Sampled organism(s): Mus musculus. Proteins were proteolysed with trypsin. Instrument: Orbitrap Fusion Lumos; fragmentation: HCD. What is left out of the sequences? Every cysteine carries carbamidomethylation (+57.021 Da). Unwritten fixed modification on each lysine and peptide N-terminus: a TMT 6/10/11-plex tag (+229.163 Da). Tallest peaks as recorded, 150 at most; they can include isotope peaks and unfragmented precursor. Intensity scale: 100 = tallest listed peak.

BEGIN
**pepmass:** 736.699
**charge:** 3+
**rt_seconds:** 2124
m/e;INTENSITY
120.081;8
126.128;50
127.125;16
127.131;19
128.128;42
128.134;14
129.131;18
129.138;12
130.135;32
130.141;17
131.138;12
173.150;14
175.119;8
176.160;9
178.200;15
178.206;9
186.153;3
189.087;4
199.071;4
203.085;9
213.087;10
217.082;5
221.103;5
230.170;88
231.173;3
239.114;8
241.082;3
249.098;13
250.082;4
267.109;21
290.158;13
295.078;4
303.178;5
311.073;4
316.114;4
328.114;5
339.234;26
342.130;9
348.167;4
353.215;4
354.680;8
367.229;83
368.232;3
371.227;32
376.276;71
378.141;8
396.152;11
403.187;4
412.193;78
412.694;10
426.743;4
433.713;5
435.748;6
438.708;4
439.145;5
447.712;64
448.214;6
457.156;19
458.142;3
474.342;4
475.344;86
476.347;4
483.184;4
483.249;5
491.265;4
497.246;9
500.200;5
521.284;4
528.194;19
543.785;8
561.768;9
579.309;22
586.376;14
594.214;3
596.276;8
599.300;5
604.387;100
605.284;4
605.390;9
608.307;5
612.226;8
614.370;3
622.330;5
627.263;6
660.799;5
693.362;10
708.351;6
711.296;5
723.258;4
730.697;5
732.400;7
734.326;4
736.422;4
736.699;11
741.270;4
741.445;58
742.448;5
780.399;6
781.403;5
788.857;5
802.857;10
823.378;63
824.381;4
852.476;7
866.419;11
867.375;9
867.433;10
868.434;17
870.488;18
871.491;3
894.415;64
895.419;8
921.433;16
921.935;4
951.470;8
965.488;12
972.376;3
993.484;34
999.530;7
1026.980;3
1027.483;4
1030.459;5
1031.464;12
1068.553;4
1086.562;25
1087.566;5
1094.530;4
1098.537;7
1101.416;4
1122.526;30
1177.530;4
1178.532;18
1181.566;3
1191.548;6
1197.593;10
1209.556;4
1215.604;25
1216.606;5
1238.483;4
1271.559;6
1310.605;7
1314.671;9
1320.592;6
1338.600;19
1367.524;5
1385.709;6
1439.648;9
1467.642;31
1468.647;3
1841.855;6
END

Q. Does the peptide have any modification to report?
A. No, nothing to report.

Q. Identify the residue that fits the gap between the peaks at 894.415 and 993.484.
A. Gap of 99.069 observed, consistent with residue mass 99.068 for valine (V).

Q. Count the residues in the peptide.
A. Residue count: 15.

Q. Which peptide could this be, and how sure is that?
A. HPDEDAVESEEHEVK (prob. 0.99)

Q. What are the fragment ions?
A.
m/z 604.387: y3+
m/z 230.170: intact tag
m/z 475.344: y2+
m/z 367.229: b1+
m/z 412.193: b5++
m/z 376.276: y1+
m/z 447.712: b6++
m/z 894.415: b6+
m/z 823.378: b5+
m/z 741.445: y4+
m/z 126.128: tag reporter
m/z 128.128: tag reporter
m/z 993.484: b7+
m/z 371.227: y4++
m/z 130.135: tag reporter
m/z 1467.642: b11+
m/z 1122.526: b8+
m/z 339.234: a1+
m/z 1215.604: y8+
m/z 1086.562: y7+
m/z 579.309: b3+
m/z 267.109: int EH
m/z 127.131: tag reporter
m/z 457.156: int PDED
m/z 528.194: int PDEDA
m/z 1338.600: b10+
m/z 870.488: y5+
m/z 129.131: tag reporter
m/z 130.141: tag reporter
m/z 127.125: tag reporter
m/z 921.433: y14++
m/z 586.376: y3-H2O+
m/z 128.134: tag reporter
m/z 290.158: b3++
m/z 249.098: int EH-H2O
m/z 129.138: tag reporter
m/z 965.488: a7+
m/z 131.138: tag reporter
m/z 396.152: int EEH
m/z 736.699: parent+++
m/z 866.419: a6+
m/z 802.857: b12++
m/z 412.694: b5++ 13C
m/z 213.087: int PD
m/z 693.362: y10++
m/z 1197.593: y8-H2O+
m/z 1314.671: y9+
m/z 605.390: y3+ 13C
m/z 1439.648: a11+
m/z 561.768: b8++
m/z 342.130: int PDE
m/z 867.375: b13++
m/z 497.246: b7++
m/z 378.141: int EEH-H2O
m/z 596.276: b9-H2O++
m/z 239.114: int EH-CO
m/z 354.680: b4++
m/z 543.785: y7++
m/z 895.419: b6+ 13C
m/z 852.476: y5-H2O+
m/z 1310.605: a10+
m/z 999.530: y6+
m/z 1320.592: b10-H2O+
m/z 1191.548: b9-H2O+
m/z 1385.709: y10+
m/z 708.351: b4+
m/z 448.214: b6++ 13C
m/z 627.263: int PDEDAV
m/z 1841.855: y14+
m/z 435.748: y5++
m/z 660.799: b10-H2O++
m/z 1087.566: y7+ 13C
m/z 1216.606: y8+ 13C
m/z 217.082: int ES
m/z 730.697: parent-H2O+++
m/z 608.307: y8++
m/z 742.448: y4+ 13C
m/z 599.300: y8-H2O++
m/z 483.184: int SEEH
m/z 199.071: int ES-H2O
m/z 476.347: y2+ 13C
m/z 824.381: b5+ 13C
m/z 491.265: y6-H2O++
m/z 1094.530: a8+
m/z 426.743: y5-H2O++
m/z 605.284: b9++
m/z 1068.553: y7-H2O+
m/z 403.187: b5-H2O++
m/z 438.708: b6-H2O++
m/z 316.114: int EDA
m/z 1209.556: b9+
m/z 921.935: y14++ 13C
m/z 189.087: int ES-CO
m/z 734.326: b11++
m/z 871.491: y5+ 13C
m/z 368.232: b1+ 13C
m/z 231.173: intact tag 13C
m/z 1181.566: a9+
m/z 1468.647: b11+ 13C

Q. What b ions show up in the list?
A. b1, b3, b4, b5, b6, b7, b8, b9, b10, b11, b12 and b13.